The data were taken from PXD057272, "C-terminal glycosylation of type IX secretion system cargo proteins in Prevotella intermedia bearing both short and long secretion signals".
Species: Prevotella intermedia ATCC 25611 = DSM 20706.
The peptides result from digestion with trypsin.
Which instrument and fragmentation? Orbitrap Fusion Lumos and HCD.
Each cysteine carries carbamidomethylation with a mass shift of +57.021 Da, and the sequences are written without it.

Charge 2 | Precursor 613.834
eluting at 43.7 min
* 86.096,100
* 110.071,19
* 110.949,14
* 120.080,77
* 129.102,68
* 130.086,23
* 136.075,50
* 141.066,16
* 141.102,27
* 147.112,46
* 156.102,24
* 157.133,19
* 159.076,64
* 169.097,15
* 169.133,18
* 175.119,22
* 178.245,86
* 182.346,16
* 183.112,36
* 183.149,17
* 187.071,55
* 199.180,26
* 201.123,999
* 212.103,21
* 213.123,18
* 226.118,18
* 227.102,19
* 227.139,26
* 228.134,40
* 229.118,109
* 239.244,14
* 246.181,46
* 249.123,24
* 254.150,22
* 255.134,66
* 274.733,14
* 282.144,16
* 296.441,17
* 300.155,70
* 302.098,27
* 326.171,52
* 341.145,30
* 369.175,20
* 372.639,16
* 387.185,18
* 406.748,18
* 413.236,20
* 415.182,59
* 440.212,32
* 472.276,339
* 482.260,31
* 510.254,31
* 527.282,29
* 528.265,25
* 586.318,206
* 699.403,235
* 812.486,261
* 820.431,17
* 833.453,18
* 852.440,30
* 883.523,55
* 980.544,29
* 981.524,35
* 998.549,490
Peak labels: 147.112 [y1]; 246.181 [y2]; 472.276 [y4]; 586.318 [y5]; 699.403 [y6]; 812.486 [y7]; 406.748 [y7++]; 883.523 [y8]; 998.549 [y9]; 229.118 [b2]; 415.182 [b4]; 528.265 [b5]; 852.440 [b8]; 129.102 [y1-H2O]; 130.086 [y1-NH3]; 980.544 [y9-H2O]; 981.524 [y9-NH3]; 510.254 [b5-H2O]; 201.123 [a2]; 387.185 [a4]; 159.076 [int. N[Deamidated]A-CO]; 187.071 [int. N[Deamidated]A]; 212.103 [int. NP]; 227.102 [int. PE]; 228.134 [int. LN]; 300.155 [int. IN[Deamidated]A]; 326.171 [int. PEV]; 341.145 [int. NPE]; 413.236 [int. IN[Deamidated]AL]; 440.212 [int. NPEV]; 86.096 [L/I immonium]
Rank 1: DIN[Deamidated]ALLNPEVK (0.99)
Calculated monoisotopic mass: 1225.6554 Da | Measured neutral mass: 1225.653 Da